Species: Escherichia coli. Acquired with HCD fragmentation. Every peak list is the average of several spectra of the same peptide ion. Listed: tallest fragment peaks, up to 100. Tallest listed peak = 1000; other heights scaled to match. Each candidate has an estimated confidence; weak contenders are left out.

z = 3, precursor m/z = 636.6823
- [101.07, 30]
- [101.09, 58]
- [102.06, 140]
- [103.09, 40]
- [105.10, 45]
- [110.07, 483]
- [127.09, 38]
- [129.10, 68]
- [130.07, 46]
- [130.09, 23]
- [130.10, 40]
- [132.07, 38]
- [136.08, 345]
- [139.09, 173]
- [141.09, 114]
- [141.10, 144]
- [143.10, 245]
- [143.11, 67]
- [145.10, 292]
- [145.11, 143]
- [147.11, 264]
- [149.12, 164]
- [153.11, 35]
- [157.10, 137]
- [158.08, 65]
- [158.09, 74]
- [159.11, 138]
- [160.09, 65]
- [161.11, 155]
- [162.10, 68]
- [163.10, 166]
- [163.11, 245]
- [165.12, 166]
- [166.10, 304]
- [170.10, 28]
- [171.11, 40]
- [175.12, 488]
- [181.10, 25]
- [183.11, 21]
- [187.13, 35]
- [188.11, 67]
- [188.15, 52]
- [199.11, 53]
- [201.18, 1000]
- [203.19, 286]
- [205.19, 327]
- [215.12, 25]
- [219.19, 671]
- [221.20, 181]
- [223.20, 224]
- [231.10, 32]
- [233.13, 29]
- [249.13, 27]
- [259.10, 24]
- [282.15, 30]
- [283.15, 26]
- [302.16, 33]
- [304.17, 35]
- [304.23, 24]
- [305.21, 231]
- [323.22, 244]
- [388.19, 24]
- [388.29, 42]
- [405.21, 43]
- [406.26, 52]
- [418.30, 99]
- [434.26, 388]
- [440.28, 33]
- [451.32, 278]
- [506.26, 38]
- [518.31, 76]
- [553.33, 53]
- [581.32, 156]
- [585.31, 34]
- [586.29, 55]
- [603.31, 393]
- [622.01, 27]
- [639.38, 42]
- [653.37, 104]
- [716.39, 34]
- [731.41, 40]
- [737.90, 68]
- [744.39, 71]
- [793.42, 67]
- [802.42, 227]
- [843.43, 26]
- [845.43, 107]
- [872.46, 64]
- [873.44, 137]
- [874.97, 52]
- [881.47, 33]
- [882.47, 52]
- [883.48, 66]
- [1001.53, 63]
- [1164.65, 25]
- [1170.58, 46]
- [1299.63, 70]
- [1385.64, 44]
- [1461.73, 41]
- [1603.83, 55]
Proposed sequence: (+304.21)-EFYEK(+304.21)PTTER
Est. probability: 99%
PTMs: an iTRAQ 8-plex tag on the N-terminus and an iTRAQ 8-plex tag on K5; Calculated mass: 1907.0250 Da; Intensity explained: 26%; Source protein: Small ribosomal subunit protein bS21 (rpsU, P68679); Residues whose order the peaks leave open: none
Peak identities: imm. E (102.06) | imm. Y (136.08) | y(1)-NH3 (158.09) | y(1) (175.12) | y(5)++ (302.16) | y(2) (304.17) | intact tag (305.21) | y(3)-NH3 (388.19) | y(3) (405.21) | a(1) (406.26) | b(1) (434.26) | y(4) (506.26) | y(6)++ (518.31) | a(2) (553.33) | b(2) (581.32) | y(5)-H2O (585.31) | y(5)-NH3 (586.29) | y(5) (603.31) | b(5)++ (653.37) | a(3) (716.39) | y(9)++ (737.90) | b(3) (744.39) | a(4) (845.43) | b(4) (873.44) | y(7) (1164.65)